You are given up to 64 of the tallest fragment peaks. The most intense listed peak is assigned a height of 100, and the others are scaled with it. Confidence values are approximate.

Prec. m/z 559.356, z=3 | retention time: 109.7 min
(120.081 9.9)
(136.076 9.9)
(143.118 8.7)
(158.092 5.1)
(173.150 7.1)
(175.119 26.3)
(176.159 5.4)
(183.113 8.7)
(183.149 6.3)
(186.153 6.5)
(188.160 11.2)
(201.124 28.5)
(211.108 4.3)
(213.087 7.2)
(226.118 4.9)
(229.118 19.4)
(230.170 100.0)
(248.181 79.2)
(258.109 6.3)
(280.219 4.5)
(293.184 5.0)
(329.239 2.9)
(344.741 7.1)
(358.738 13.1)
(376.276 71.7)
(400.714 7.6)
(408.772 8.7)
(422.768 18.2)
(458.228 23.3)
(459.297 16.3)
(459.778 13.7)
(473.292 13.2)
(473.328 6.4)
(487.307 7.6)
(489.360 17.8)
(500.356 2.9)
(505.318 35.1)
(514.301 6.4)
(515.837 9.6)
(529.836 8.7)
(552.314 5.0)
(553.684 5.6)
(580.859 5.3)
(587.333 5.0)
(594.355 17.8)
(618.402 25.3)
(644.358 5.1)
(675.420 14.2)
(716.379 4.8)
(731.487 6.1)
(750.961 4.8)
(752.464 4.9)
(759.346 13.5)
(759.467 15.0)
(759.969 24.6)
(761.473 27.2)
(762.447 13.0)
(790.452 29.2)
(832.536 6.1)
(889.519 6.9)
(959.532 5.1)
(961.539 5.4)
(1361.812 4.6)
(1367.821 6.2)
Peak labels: [(376.276, "y1 +K[TMT6plex]"), (489.360, "y2 +I"), (618.402, "y3 +E"), (731.487, "y4 +I"), (832.536, "y5 +T"), (358.738, "b2++ +[TMT6plex]-K[TMT6plex]E"), (422.768, "b3++ +Q"), (473.292, "b4++ +T"), (529.836, "b5++ +I"), (594.355, "b6++ +E"), (553.684, "p-NH3+++"), (230.170, "intact tag")]
Ranking:
* [TMT6plex]-K[TMT6plex]EQTIEIK[TMT6plex] - 0.99
Elemental formula: C67[13C]12H137N14[15N]3O21
Theoretical neutral mass: 1675.0489 Da
Share of listed intensity explained: 33%
Backbone bonds with an ion: 6 of 7
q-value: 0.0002
Protein match: B-lymphocyte antigen CD20 (MS4A1, P11836)
Location: 236-243
Measured neutral mass: 1675.046 Da
Order not shown by the fragments: K1-E2

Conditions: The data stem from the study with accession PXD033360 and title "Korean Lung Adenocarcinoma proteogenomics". Source species: Homo sapiens. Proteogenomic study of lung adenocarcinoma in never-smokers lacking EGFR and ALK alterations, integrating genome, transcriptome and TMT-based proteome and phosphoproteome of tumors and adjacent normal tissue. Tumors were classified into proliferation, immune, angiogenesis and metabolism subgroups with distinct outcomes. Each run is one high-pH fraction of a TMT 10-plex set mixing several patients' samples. Enzyme: trypsin. The instrument in this experiment was Q Exactive; ions were fragmented by HCD.